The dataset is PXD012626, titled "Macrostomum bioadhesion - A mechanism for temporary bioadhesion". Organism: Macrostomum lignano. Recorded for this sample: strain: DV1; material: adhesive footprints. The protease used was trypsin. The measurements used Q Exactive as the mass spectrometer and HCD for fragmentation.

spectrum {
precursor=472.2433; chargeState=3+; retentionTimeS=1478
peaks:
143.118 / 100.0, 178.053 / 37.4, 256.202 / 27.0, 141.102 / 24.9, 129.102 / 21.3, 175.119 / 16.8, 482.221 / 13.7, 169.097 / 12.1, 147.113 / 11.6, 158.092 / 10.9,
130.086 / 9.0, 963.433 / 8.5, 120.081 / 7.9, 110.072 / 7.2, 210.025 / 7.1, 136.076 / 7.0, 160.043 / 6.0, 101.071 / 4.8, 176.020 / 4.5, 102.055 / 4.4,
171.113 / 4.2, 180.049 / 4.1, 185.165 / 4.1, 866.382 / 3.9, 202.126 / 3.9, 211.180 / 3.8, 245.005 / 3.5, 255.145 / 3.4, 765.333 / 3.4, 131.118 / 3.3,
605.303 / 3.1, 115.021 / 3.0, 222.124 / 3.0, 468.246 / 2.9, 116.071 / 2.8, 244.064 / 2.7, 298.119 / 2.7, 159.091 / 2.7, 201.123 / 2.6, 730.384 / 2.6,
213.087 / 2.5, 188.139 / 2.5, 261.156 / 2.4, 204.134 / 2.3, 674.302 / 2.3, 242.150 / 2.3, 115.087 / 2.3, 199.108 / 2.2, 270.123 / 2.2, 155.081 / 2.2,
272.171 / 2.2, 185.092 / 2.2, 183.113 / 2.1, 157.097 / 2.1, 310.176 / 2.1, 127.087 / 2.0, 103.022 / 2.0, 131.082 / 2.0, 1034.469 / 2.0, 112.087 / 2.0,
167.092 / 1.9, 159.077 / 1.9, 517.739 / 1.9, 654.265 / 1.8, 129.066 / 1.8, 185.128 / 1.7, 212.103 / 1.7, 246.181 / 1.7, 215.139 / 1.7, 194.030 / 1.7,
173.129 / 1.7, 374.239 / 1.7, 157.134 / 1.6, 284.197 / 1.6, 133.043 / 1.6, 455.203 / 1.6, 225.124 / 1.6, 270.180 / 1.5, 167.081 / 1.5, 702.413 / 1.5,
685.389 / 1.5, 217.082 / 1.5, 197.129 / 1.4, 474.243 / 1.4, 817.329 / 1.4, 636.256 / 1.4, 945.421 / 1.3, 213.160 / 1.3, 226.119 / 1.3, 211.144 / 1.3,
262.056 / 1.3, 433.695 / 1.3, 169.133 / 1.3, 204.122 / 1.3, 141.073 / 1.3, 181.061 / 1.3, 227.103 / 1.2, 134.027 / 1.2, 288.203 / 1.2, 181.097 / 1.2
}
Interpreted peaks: 143.118 = a1, 256.202 = a2, 141.102 = int(PA-28), 129.102 = y1-18, 482.221 = y8^2, 169.097 = int(PA), 147.113 = y1, 130.086 = y1-17, 963.433 = y8, 110.072 = immonium H, 136.076 = immonium Y, 171.113 = b1, 866.382 = y7, 765.333 = y6, 605.303 = y5, 468.246 = y4, 199.108 = int(PT), 310.176 = y2, 131.082 = int(GT-28), 1034.469 = y9, 159.077 = int(GT), 517.739 = y9^2, 654.265 = int(PTC(cam)HGT), 284.197 = b2, 133.043 = immonium C(cam), 474.243 = b8^2, 945.421 = y8-18, 211.144 = int(IP), 433.695 = y7^2, 181.097 = int(PT-18)
Ranked matches: {"(cam)-IIPAPTC(cam)HGTYK": "90%"}
Modified residues: carbamidomethylation on the N-terminus and carbamidomethylation on C7; Molecular formula: C63H99N17O18S; Intensity explained: 55%; Backbone bonds with an ion: 10 of 11; Precursor neutral mass: 1413.708 Da; Order not shown by the fragments: G9-T10